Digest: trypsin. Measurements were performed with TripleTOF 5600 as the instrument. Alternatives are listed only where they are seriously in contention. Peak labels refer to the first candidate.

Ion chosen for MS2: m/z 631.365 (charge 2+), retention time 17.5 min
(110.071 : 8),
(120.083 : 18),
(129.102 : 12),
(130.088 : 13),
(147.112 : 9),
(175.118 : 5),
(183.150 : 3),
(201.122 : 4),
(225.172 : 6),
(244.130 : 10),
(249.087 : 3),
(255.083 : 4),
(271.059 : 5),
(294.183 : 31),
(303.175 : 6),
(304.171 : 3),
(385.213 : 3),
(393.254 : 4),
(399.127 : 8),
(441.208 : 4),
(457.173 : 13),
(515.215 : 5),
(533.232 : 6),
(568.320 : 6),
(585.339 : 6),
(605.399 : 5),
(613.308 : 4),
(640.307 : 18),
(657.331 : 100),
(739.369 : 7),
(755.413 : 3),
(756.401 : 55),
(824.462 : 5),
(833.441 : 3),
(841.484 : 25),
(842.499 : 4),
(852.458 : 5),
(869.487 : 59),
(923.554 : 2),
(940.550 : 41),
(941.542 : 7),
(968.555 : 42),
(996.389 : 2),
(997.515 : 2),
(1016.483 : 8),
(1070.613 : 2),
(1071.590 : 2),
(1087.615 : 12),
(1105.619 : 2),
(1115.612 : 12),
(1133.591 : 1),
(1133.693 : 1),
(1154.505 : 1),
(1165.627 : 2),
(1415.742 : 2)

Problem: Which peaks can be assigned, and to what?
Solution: b6 = 657.331; b8 = 869.487; b7 = 756.401; b9 = 968.555; y2 = 294.183; a8 = 841.484; b6-NH3 = 640.307; imm(F) = 120.083; y1-NH3 = 130.088; y10-H2O = 1087.615; y1-H2O = 129.102; b10 = 1115.612; y1 = 147.112; b7-NH3 = 739.369; y5 = 605.399; b8-NH3 = 852.458; y3 = 393.254; y10 = 1105.619

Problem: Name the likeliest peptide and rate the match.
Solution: RIQSGDVLVFK (very high, 99%)

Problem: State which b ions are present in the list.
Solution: b6, b7, b8, b9 and b10.

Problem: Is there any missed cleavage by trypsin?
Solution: Yes, 1; the enzyme did not cut after R1.

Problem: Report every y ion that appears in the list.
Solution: y1, y2, y3, y5 and y10.

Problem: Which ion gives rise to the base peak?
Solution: At m/z 657.331: b6, corresponding to the first 6 residues (RIQSGD), charge 1+.